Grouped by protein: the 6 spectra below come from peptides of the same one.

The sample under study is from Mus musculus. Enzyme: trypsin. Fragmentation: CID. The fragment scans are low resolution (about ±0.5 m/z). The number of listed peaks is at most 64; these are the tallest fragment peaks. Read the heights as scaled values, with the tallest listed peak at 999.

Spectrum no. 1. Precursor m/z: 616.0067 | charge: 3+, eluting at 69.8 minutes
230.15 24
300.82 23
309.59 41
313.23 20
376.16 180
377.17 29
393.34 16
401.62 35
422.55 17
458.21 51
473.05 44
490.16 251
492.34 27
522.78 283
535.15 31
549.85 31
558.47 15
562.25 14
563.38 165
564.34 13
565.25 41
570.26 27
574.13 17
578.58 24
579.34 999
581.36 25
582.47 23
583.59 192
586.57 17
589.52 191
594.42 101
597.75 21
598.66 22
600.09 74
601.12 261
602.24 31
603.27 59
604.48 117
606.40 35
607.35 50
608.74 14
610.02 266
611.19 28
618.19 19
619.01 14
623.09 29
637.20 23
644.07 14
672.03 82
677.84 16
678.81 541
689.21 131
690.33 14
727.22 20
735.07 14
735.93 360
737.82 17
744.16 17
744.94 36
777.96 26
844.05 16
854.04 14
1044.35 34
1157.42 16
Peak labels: 376.16: y1 +K(tmt), 490.16: y2 +N, 309.59: y3++ +Q, 689.21: y4 +A, 401.62: y5++ +L, 458.21: b6++, 1044.35: b7 +E, 522.78: b7++, 579.34: b8++ +L, 678.81: b10++ +AQ, 735.93: b11++ +N, 601.12: y3-NH3, 570.26: b8-H2O++, 610.02: precursor-H2O+++, 377.17: y1 isotope, 602.24: y3-NH3 isotope, 690.33: y4 isotope
Likeliest peptide: (tmt)-HQAFMAELAQNK(tmt) [very high, 99%]

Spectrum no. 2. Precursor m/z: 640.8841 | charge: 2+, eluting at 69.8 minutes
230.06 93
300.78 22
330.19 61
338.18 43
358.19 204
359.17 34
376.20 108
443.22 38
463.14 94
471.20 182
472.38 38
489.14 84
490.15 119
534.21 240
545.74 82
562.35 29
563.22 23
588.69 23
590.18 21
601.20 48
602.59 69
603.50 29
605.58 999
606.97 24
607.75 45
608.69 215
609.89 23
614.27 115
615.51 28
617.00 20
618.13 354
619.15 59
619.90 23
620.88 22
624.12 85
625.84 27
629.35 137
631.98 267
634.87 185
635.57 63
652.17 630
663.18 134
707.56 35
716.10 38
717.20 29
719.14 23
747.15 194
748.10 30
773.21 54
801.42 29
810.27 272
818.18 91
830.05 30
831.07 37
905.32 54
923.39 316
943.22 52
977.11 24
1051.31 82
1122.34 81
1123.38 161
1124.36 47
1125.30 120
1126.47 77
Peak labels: 376.20: y1 +K(tmt), 463.14: y2 +S, 534.21: y3 +A, 663.18: y4 +E, 810.27: y5 +F, 923.39: y6 +L, 471.20: b2 +(tmt)-QL, 618.13: b3 +F, 747.15: b4 +E, 818.18: b5 +A, 601.20: b3-NH3, 801.42: b5-NH3, 330.19: a1, 443.22: a2, 590.18: a3, 358.19: b1 or y1-H2O, 631.98: precursor-H2O++, 472.38: b2 isotope, 619.15: b3 isotope, 748.10: b4 isotope
Likeliest peptide: (tmt)-QLFEASK(tmt) [very high, 99%]

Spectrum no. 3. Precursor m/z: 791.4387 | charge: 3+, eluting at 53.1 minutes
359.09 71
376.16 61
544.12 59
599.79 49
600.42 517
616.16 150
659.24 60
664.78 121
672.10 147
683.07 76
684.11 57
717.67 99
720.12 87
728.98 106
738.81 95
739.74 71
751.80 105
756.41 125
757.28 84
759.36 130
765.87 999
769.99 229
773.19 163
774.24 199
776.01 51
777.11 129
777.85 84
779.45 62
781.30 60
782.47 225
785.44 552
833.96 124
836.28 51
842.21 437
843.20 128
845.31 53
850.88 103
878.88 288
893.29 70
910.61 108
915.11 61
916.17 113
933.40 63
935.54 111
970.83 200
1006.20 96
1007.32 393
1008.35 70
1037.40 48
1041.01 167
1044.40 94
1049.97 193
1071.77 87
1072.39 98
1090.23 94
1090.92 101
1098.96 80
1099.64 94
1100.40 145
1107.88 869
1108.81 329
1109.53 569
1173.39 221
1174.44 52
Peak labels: 616.16: y6, 842.21: y8 +PE, 600.42: y9++ +K(tmt), 664.78: y10++ +E, 728.98: y11++ +Q, 850.88: y13++ +LM, 915.11: y14++ +Q, 1007.32: y16++ +GQ, 359.09: b1 +(tmt)-E, 544.12: b3 +GQ, 916.17: b6 +QLM, 1044.40: b7 +Q, 1173.39: b8 +E, 765.87: b9++ +K(tmt), 878.88: b11++ +PE, 935.54: b12++ +L, 970.83: b13++ +A, 1049.97: b15++ +AS, 1099.64: b16++ +V, 1041.01: b15-H2O++, 672.10: b4 or y16+++, 843.20: y8 isotope, 1174.44: b8 isotope
Likeliest peptide: (tmt)-EGQQLMQEK(tmt)PELAASVR [very high, 99%]

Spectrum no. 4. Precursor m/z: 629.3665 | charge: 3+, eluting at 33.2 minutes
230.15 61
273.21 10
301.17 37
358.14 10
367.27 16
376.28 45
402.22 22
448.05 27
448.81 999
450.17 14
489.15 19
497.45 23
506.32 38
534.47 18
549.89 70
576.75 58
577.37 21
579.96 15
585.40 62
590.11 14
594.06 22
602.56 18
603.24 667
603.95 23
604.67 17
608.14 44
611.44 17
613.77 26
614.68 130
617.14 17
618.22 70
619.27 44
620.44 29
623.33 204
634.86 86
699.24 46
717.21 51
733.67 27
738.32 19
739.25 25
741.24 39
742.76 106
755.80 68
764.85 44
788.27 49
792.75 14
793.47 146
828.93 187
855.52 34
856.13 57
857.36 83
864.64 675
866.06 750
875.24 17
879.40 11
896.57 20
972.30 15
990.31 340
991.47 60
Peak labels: 376.28: y1 +K(tmt), 448.81: y3++ +YK(tmt), 506.32: y4++ +D, 549.89: y5++ +S, 585.40: y6++ +A, 634.86: y7++ +V, 742.76: y9++ +SE, 793.47: y10++ +T, 301.17: b1 +(tmt)-A, 402.22: b2 +T, 489.15: b3 +S, 618.22: b4 +E, 717.21: b5 +V, 788.27: b6 +A, 990.31: b8 +SD, 755.80: b10++ +YK(tmt), 857.36: b7-H2O, 623.33: precursor-H2O+++, 991.47: b8 isotope
Likeliest peptide: (tmt)-ATSEVASDYK(tmt)K(tmt) [very high, 99%]

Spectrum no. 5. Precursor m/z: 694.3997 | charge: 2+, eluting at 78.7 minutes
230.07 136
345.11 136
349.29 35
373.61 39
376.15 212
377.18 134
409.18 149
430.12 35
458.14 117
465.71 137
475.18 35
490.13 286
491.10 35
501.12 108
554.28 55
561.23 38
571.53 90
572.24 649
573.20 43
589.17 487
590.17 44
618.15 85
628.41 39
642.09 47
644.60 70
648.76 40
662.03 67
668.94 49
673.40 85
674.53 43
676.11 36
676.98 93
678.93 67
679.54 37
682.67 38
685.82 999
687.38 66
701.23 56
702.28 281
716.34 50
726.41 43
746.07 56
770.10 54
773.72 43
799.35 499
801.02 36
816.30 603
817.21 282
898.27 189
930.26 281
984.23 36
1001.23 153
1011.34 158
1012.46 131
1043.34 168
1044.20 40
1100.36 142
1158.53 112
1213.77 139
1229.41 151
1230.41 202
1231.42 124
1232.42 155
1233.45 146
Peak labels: 642.09: y6, 770.10: y7 +Q, 465.71: y8++ +C(cam), 1043.34: y9 +L, 345.11: b1 +(tmt)-D, 618.15: b3 +LC(cam), 746.07: b4 +Q, 1001.23: b7 +ALA, 1100.36: b8 +V, 554.28: y5-NH3, 799.35: b5-H2O, 984.23: b7-NH3, 430.12: a2, 458.14: y4 or b2, 930.26: y8 or b6, 1044.20: y9 isotope
Likeliest peptide: (tmt)-DLC(cam)QALAVLR [very high, 99%]

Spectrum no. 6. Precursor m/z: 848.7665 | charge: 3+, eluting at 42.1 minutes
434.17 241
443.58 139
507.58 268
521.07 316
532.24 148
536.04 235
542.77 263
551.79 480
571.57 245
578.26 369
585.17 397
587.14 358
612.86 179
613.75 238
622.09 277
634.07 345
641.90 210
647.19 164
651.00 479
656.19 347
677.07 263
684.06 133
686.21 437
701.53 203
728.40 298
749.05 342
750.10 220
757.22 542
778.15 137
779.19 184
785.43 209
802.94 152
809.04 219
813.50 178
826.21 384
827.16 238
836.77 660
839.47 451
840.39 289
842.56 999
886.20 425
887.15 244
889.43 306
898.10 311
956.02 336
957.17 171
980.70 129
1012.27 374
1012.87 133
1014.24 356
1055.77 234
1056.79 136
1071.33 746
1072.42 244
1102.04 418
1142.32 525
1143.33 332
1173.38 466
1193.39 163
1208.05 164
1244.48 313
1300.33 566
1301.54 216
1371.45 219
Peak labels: 521.07: y5, 634.07: y6 +L, 749.05: y7 +D, 886.20: y8 +H, 443.58: y8++, 1014.24: y10 +GA, 507.58: y10++, 1071.33: y11 +G, 536.04: y11++, 1142.32: y12 +A, 571.57: y12++, 622.09: y13++ +T, 1300.33: y14 +G, 1371.45: y15 +A, 686.21: y15++, 779.19: y18++ +GGA, 980.70: y23++, 585.17: b3 +(tmt)-LLE, 656.19: b4 +A, 757.22: b5 +T, 1173.38: b11, 1244.48: b12 +A, 701.53: b14++ +GT, 898.10: b19++, 956.02: b20++ +D, 1012.27: b21++ +L, 1055.77: b22++ +S, 677.07: y15-H2O++, 785.43: b17-H2O++, 434.17: y14+++ or y4, 651.00: b13++ or y14++, 842.56: precursor-H2O+++, 887.15: y8 isotope, 1072.42: y11 isotope, 1143.33: y12 isotope
Likeliest peptide: (tmt)-LLEATSGSGGAAGTAGGAHDLSSTAR [very high, 99%]

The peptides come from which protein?
Spectrin beta chain (Sptbn4, Q8VIE5).